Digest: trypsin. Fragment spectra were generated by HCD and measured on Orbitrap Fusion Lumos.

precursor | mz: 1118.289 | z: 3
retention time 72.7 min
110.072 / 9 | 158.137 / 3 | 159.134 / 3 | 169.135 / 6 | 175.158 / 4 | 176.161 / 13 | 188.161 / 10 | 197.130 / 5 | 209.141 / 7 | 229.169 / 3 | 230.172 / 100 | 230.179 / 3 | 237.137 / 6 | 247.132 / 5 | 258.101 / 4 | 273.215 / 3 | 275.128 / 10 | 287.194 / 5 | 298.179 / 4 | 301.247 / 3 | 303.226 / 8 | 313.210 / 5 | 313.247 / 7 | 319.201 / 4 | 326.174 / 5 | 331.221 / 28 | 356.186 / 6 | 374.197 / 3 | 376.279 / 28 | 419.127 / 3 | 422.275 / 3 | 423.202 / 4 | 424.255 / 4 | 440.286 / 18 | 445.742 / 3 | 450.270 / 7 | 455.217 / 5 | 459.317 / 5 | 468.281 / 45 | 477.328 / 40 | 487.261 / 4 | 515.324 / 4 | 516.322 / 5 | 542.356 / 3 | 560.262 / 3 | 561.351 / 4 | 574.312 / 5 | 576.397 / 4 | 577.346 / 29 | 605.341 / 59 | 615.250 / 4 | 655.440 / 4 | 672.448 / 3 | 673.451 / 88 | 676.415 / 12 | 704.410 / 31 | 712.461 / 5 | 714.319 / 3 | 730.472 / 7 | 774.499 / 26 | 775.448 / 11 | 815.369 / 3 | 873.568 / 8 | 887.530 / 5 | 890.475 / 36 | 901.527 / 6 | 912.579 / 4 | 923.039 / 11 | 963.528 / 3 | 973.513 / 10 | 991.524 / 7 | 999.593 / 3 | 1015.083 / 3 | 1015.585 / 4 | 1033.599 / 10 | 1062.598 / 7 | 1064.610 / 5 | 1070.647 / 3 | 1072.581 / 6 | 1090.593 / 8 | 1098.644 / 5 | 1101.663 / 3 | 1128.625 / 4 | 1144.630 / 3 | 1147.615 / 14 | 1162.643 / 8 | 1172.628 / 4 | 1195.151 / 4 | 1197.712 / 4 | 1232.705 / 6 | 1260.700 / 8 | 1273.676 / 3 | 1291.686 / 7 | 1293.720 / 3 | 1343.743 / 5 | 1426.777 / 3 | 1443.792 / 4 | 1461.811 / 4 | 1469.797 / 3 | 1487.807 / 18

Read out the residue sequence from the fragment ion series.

Since the precursor at m/z 1118.289 has charge 3+, its neutral mass is 3351.845 Da.

y ladder, starting at 19.018 for water plus a proton, read from the C-terminus:
y1 376.279: +357.261 = K(+229.16)
y2 477.328: +101.049 = T
y3 576.397: +99.069 = V
y4 673.451: +97.054 = P
y5 774.499: +101.048 = T
y6 873.568: +99.069 = V
y7 1033.599: +160.031 = C(+57.02)
y8 1162.643: +129.044 = E
y9 1291.686: +129.043 = E
y11 1487.807: +196.121 = a gap consistent with P + V
Last y ion to MH+: 1865.05 = an unread stretch

Beginning at a proton (1.007), read the b ions from the N-terminus:
b1 331.221: +330.214 = T with the terminal +229.16
b2 468.281: +137.060 = H
b3 605.341: +137.060 = H
b4 704.410: +99.069 = V
b5 775.448: +71.038 = A
b6 890.475: +115.027 = D
b7 991.524: +101.049 = T
b8 1090.593: +99.069 = V
b9 1147.615: +57.022 = G
b10 1260.700: +113.085 = L/I

Joining the ladders at b 1260.700 and y 1487.807: 605.35 = an unread stretch

Combined: [TMT6plex]-THHVADTVGL{605.35}{196.121}EEC[Carbamidomethyl]VTPVTK[TMT6plex]. These steps give only the mass of each gap. L stands for leucine or isoleucine, which have the same mass.

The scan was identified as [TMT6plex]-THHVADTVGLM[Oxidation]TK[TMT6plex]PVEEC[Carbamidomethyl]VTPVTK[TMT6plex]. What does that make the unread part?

605.35: M[Oxidation]TK[TMT6plex], 605.341 by calculation
196.121: PV, 196.121 by calculation
Peptide mass: 3351.814 Da (calculated).

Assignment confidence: 99%
Peak assignments: 110.072 is imm. H, 169.135 is int. PV-CO, 197.130 is int. PV, 209.141 is int. HV-CO, 230.172 is intact tag, 237.137 is int. HV, 247.132 is int. HH-CO, 275.128 is int. HH, 298.179 is int. VTP, 303.226 is a1, 326.174 is int. PVE, 331.221 is b1, 374.197 is int. HHV, 376.279 is y1, 419.127 is int. EEC[Carbamidomethyl], 423.202 is int. HVAD, 440.286 is a2, 445.742 is b6++, 450.270 is b2-H2O, 455.217 is int. PVEE, 459.317 is y2-H2O, 468.281 is b2, 477.328 is y2, 487.261 is b7-H2O++, 574.312 is b9++, 576.397 is y3, 577.346 is a3, 605.341 is b3, 615.250 is int. PVEEC[Carbamidomethyl], 655.440 is y4-H2O, 673.451 is y4, 676.415 is a4, 704.410 is b4, 714.319 is int. PVEEC[Carbamidomethyl]V, 774.499 is y5, 775.448 is b5, 873.568 is y6, 890.475 is b6, 923.039 is y12++, 963.528 is a7, 973.513 is b7-H2O, 991.524 is b7, 1015.585 is y7-H2O, 1033.599 is y7, 1062.598 is a8, 1072.581 is b8-H2O, 1090.593 is b8, 1144.630 is y8-H2O, 1147.615 is b9, 1162.643 is y8, 1232.705 is a10, 1260.700 is b10, 1273.676 is y9-H2O, 1291.686 is y9, 1343.743 is b11-CH4SO, 1469.797 is y11-H2O, 1487.807 is y11